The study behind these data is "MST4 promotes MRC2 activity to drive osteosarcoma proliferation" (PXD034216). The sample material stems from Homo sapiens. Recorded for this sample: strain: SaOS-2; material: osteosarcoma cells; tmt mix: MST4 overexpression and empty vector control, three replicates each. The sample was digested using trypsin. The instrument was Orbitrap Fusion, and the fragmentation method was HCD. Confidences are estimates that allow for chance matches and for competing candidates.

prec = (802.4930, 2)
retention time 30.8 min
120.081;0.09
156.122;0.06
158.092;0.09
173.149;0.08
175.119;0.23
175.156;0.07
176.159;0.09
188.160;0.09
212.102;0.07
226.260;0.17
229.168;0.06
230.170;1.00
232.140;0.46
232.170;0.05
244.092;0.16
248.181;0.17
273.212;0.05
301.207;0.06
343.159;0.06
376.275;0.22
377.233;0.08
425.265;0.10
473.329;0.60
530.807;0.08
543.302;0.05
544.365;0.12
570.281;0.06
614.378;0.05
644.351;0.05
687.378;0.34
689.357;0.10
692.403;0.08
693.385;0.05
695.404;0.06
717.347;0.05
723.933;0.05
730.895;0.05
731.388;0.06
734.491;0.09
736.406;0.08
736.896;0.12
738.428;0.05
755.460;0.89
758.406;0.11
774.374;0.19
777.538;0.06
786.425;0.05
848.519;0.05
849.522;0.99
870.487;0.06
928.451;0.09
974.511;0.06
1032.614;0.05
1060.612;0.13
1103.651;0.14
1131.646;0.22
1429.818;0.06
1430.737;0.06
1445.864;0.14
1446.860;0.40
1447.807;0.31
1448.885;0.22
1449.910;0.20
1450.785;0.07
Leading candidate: [+229.1629]-FK[+229.1629]DPNAPK[+229.1629]
Confidence: very high, 99%
PTMs: a TMT 6/10/11-plex tag on the N-terminus, a TMT 6/10/11-plex tag on K2 and a TMT 6/10/11-plex tag on K8
Monoisotopic mass: 1602.9702 Da
Intensity explained: 47%
Cleavages seen: 6 of 7
Peak assignments:
whole tag	230.170
b3	849.522
y5	755.460
y2	473.329
b6	1131.646
y1	376.275
a6	1103.651
b5	1060.612
y3	544.365
b2	734.491
Imm-F	120.081
b1	377.233
b5^2	530.807
y6	870.487
y5-NH3	738.428
y7^2	614.378